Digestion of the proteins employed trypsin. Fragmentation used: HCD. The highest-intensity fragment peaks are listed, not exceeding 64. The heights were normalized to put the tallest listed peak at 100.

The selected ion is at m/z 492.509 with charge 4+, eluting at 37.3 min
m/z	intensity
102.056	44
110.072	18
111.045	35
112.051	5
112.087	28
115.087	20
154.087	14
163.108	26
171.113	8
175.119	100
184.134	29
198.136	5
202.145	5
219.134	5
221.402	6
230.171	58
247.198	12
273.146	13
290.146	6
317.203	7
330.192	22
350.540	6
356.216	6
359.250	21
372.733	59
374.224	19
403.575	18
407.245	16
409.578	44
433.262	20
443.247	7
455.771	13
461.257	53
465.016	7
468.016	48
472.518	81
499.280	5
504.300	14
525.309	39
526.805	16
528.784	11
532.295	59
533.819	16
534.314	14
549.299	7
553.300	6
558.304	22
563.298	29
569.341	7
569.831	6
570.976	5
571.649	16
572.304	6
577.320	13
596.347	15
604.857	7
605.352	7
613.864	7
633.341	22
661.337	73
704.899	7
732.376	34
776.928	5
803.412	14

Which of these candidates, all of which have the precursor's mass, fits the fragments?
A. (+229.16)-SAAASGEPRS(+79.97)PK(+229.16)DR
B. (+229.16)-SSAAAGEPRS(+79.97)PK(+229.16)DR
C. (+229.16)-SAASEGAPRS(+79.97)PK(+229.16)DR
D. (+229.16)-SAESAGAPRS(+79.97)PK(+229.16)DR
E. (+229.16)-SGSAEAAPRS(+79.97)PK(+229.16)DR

Best fit: E
Matched b and y ions per candidate: 6 for A, 6 for B, 7 for C, 7 for D and 11 for E.

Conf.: 99%
Fragment matches:
y1	175.119
y2	290.146
y4++	372.733
b1	317.203
b2	374.224
b3	461.257
b4	532.295
b5	661.337
b6	732.376
b7	803.412
b9++	528.784
y5-H3PO4++	407.245
y7-H3PO4++	533.819
y8-H3PO4++	569.341
y9-H3PO4++	604.857
y11-H3PO4++	704.899
y13-H3PO4++	776.928
b2-H2O	356.216
b3-H2O	443.247
b10-H3PO4++	563.298
a3	433.262
a4	504.300
a5	633.341
p-H3PO4++++	468.016
Imm-E	102.056
Imm-R-NH3	112.087
cleaved tag	230.171
y9-H3PO4++ 13C	605.352